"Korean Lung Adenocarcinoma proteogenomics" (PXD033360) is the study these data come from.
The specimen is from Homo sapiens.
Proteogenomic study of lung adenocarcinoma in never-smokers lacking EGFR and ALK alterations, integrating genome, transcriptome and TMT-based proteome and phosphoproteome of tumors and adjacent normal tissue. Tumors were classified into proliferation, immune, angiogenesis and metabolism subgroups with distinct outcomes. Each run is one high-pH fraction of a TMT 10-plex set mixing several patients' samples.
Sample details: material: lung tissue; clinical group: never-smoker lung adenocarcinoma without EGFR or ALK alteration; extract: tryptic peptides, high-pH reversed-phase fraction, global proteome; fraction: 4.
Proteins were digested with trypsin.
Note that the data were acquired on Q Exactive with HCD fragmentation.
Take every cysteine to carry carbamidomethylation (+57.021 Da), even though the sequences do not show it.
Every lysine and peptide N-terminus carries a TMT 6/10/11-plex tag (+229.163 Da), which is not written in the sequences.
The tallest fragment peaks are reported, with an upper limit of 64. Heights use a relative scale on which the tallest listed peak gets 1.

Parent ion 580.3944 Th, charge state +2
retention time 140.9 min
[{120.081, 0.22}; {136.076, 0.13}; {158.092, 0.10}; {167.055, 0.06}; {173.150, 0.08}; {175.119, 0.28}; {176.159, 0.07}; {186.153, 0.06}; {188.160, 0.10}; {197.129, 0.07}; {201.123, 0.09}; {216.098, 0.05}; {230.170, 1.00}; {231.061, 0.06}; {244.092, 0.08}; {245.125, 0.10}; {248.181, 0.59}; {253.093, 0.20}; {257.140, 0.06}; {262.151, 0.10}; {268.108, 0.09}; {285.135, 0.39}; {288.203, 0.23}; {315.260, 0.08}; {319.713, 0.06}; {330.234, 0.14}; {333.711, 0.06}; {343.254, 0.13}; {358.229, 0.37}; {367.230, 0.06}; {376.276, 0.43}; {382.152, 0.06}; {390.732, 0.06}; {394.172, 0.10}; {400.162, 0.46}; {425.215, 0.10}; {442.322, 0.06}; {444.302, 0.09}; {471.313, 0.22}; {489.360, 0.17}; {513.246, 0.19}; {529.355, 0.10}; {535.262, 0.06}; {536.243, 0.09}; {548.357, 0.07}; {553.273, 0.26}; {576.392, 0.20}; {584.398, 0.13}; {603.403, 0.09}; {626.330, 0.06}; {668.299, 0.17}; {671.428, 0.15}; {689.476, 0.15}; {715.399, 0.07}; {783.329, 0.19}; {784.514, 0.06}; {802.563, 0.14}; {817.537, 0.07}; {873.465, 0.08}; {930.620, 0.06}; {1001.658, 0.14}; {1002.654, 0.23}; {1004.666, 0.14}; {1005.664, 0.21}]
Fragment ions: y1 +K (376.276) | y2 +L (489.360) | y3 +S (576.392) | y4 +L (689.476) | y6 +AG (817.537) | b1 +L (343.254) | b3 +AG (471.313) | b4 +L (584.398) | b5 +S (671.428) | b6 +L (784.514) | a1 (315.260) | tag ion (230.170)
ID: LAGLSLK, probability 0.90
Molecular formula: C48[13C]8H100N10[15N]2O13
Theoretical neutral mass: 1158.7742 Da
Share of listed intensity explained: 28%
Cleavages seen: 5 of 6
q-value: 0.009
Order not shown by the fragments: A2-G3